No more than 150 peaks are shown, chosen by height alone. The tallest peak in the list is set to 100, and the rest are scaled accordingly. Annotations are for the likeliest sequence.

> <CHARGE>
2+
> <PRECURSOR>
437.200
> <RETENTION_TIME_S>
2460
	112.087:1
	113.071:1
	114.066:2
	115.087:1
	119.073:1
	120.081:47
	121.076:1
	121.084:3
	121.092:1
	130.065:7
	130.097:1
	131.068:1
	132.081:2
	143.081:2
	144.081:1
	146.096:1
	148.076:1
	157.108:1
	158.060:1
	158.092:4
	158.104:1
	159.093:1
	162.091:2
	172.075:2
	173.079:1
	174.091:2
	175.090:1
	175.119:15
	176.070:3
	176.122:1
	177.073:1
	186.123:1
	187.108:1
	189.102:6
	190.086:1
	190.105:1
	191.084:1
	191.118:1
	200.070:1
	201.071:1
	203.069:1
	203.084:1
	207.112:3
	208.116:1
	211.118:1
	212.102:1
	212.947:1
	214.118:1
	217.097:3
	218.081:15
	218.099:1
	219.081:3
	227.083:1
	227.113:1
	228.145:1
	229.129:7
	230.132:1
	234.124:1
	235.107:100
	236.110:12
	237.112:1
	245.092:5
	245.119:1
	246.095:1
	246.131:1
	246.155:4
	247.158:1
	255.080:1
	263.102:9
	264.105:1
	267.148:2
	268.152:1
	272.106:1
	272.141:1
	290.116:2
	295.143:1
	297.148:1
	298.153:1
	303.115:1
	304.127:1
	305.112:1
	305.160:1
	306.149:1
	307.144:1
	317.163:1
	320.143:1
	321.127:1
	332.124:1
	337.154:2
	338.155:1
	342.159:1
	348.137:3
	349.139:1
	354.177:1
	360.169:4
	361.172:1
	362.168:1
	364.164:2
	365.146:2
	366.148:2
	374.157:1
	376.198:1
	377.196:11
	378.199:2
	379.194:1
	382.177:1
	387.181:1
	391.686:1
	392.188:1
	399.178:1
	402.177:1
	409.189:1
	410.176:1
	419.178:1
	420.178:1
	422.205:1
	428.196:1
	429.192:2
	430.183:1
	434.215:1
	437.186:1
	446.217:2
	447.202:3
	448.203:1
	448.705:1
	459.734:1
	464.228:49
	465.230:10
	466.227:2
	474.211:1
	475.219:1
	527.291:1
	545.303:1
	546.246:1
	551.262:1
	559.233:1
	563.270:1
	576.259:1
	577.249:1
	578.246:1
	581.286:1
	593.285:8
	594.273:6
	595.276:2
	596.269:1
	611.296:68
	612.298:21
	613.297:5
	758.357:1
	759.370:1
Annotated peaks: 235.107 a2, 611.296 y5, 464.228 y4, 120.081 immonium F, 612.298 y5 iso1, 175.119 y1, 236.110 a2 iso1, 377.196 y3, 465.230 y4 iso1, 263.102 b2, 593.285 y5-18, 229.129 y2-17, 594.273 y5-17, 613.297 y5 iso2, 245.092 b2-18, 246.155 y2, 158.092 y1-17, 360.169 y3-17, 219.081 internal SM, 348.137 internal FSM-18, 121.084 immonium F iso1, 447.202 y4-17, 267.148 internal FF-28, 378.199 y3 iso1, 595.276 y5-17 iso1, 446.217 y4-18, 366.148 internal FSM, 290.116 internal SMA, 203.084 internal MA, 191.084 internal SM-28, 758.357 y6, 175.090 internal MA-28, 437.186 internal FSMA, 264.105 b2 iso1, 112.087 immonium R-17, 176.122 y1 iso1, 157.108 y1-18, 237.112 a2 iso2, 230.132 y2-17 iso1, 448.203 y4-17 iso1, 272.106 internal SMA-18, 349.139 internal FSM-18 iso1, 361.172 y3-17 iso1, 246.095 b2-18 iso1, 247.158 y2 iso1, 295.143 internal FF, 382.177 a3, 201.071 internal SM-18, 297.148 y5-18(2+), 428.196 precursor-18(2+), 306.149 y5(2+), 268.152 internal FF-28 iso1, 228.145 y2-18
Likeliest peptide: N(+0.98)FFSMAR [0.99]
Modified residues: deamidation on N1
Monoisotopic mass: 872.3851 Da
Share of listed intensity explained: 84%
Cleavages seen: 6 of 6
Source protein: AT-rich interactive domain-containing protein 3B (ARID3B, Q8IVW6)
Taxon: Homo sapiens
Stretches of unproven order: none

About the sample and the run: The specimen is from Homo sapiens. Protein cleavage by trypsin. Precursor fragmentation: HCD.